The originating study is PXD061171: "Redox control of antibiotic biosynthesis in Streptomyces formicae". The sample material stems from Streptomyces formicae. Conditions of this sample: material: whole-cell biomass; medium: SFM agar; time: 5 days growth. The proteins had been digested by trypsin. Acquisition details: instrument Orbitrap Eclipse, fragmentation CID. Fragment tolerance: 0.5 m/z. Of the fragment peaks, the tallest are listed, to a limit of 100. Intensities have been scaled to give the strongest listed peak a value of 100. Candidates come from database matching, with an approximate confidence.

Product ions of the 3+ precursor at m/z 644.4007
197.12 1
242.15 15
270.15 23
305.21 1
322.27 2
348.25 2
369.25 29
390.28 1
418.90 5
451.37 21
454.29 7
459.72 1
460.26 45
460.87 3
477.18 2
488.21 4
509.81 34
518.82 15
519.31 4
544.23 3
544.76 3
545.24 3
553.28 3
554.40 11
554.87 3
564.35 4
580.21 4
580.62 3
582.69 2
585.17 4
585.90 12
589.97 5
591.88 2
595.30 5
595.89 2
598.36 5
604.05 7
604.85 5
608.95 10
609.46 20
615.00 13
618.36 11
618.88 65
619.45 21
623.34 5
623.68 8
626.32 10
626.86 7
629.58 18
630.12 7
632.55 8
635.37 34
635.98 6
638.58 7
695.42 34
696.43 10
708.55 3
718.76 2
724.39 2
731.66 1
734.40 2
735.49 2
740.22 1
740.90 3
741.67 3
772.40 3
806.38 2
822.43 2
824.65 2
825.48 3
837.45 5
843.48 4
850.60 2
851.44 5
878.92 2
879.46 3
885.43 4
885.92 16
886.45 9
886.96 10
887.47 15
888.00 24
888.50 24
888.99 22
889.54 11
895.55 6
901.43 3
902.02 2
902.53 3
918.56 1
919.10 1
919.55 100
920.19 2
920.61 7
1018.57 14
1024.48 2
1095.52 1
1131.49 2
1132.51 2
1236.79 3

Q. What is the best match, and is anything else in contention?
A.
1. (tmtpro)-K(tmtpro)VAEAEPFK(tmtpro), confident, 99%

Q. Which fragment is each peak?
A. {"618.88": "b6(2+)", "695.42": "y3", "509.81": "b4-H2O(2+)", "369.25": "b1(2+)", "451.37": "y1", "518.82": "b4(2+)", "1018.57": "b4-H2O", "554.40": "b5(2+)", "696.43": "y3 iso1", "895.55": "y5", "598.36": "y2", "740.90": "b8(2+)", "1236.79": "b6", "1024.48": "y6", "824.65": "y4"}

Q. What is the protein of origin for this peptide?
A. Choline dehydrogenase (KY5_4921, A0A291QE08), residues 406 to 414.

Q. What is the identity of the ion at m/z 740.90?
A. The signal at m/z 740.90 corresponds to b8(2+), namely the first 8 residues (KVAEAEPF), charge 2+.